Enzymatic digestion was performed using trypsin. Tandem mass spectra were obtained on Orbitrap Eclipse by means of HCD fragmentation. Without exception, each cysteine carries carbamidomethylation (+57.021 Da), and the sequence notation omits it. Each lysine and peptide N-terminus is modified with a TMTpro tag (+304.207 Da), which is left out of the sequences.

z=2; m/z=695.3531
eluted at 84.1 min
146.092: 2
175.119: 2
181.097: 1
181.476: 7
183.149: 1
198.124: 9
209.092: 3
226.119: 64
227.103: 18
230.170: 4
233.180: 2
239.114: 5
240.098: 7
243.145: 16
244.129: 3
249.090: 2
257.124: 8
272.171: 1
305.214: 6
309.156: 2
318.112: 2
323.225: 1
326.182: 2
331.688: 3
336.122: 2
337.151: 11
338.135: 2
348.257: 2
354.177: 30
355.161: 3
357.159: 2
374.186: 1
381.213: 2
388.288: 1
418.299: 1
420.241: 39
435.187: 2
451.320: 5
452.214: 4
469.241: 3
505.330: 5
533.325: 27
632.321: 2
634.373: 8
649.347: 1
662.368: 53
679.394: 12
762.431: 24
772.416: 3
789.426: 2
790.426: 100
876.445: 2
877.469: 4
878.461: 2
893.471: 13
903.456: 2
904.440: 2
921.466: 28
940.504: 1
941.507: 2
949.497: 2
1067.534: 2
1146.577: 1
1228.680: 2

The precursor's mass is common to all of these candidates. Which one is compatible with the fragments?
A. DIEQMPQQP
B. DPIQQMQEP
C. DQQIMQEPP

A. Looking at matched b and y ions, we get 8 for A, 1 for B and 1 for C.

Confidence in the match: confident
Peak annotations: 226.119 -> y2-18, 227.103 -> y2-17, 244.129 -> y2, 257.124 -> internal QQ, 305.214 -> intact tag, 354.177 -> y3-18, 355.161 -> y3-17, 357.159 -> internal QMP, 420.241 -> b1, 452.214 -> y4-17, 469.241 -> y4, 505.330 -> a2, 533.325 -> b2, 634.373 -> a3, 662.368 -> b3, 762.431 -> a4, 772.416 -> b4-18, 790.426 -> b4, 893.471 -> a5, 903.456 -> b5-18, 904.440 -> b5-17, 921.466 -> b5, 1146.577 -> b7